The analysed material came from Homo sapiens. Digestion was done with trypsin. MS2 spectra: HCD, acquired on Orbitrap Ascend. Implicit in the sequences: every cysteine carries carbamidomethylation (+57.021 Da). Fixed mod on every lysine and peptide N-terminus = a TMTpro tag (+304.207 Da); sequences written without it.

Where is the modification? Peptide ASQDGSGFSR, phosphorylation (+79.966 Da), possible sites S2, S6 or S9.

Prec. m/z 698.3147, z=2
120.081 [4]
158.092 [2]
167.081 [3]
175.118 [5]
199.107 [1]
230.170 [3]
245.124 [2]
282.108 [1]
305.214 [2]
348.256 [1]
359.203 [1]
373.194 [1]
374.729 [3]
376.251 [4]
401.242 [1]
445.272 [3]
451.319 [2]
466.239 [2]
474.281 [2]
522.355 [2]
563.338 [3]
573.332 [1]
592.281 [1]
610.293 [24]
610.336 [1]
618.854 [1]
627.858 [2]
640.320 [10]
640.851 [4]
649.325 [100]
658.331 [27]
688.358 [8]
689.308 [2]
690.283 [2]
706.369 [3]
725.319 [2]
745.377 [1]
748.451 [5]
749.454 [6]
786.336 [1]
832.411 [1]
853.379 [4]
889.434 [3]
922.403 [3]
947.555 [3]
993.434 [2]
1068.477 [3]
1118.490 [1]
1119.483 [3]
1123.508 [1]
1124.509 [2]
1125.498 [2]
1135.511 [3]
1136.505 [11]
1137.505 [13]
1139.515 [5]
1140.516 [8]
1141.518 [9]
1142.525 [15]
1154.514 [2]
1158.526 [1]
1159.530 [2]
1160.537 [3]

On the basis of y6 at 610.293, y7 at 725.319 and y8 at 853.379, the site that fits is S2, not S6. On the basis of y6 at 610.293, y7 at 725.319 and y8 at 853.379, the site that fits is S2, not S9. The location is S2: AS(+79.97)QDGSGFSR.

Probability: 0.99
Fragment matches: 120.081 F immonium | 158.092 y1-17 | 175.118 y1 | 245.124 y2-17 | 305.214 whole tag | 348.256 a1 | 376.251 b1 | 445.272 b2-98 | 466.239 y4 | 573.332 b3-98 | 592.281 y6-18 | 610.293 y6 | 649.325 p-98^2 | 688.358 b4-98 | 689.308 p-18^2 | 725.319 y7 | 745.377 b5-98 | 786.336 b4 | 832.411 b6-98 | 853.379 y8 | 889.434 b7-98 | 922.403 y9-98